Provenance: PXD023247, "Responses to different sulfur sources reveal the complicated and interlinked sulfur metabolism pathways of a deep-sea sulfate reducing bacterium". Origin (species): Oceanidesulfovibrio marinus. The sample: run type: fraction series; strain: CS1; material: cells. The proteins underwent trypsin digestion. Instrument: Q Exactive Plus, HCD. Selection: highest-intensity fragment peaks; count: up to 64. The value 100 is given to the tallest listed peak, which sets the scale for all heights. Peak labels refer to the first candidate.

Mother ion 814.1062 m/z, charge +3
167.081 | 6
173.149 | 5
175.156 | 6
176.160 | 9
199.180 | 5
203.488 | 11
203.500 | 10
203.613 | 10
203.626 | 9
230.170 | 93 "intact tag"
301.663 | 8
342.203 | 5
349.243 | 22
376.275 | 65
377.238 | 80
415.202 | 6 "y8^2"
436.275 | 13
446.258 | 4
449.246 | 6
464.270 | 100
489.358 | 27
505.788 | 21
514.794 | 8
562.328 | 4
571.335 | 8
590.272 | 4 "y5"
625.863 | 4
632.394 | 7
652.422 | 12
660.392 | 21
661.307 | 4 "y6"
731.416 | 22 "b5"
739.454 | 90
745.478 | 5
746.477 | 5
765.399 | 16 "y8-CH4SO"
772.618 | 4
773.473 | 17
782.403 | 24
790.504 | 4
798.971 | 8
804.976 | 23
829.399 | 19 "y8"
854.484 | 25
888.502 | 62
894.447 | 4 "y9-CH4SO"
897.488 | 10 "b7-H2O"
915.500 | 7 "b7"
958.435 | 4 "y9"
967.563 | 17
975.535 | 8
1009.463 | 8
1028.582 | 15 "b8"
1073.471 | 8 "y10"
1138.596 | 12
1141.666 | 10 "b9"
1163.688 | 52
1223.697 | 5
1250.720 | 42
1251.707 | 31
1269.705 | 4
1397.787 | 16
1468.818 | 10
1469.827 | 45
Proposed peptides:
1. [+229.1629]-ALSTEPSLILLDEPAAGM[+15.9949]NPR (90%)
Error: +3.5 ppm
Intensity explained: 18%
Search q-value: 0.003
From protein: ABC transporter ATP-binding protein (DQK91_13010, A0A6P1ZGD5)
Location: 173-193
Probable co-eluting peptide: [+229.1629]-FSPVIDSYLK[+229.1629], 2+, precursor 813.98. Ions: 376.275 [y1]; 464.270 [b2]; 489.358 [y2]; 652.422 [y3]; 660.392 [b4]; 739.454 [y4]; 773.473 [b5]; 854.484 [y5]; 888.502 [b6]; 967.563 [y6]; 975.535 [b7]; 1138.596 [b8]; 1163.688 [y8]; 1250.720 [y9]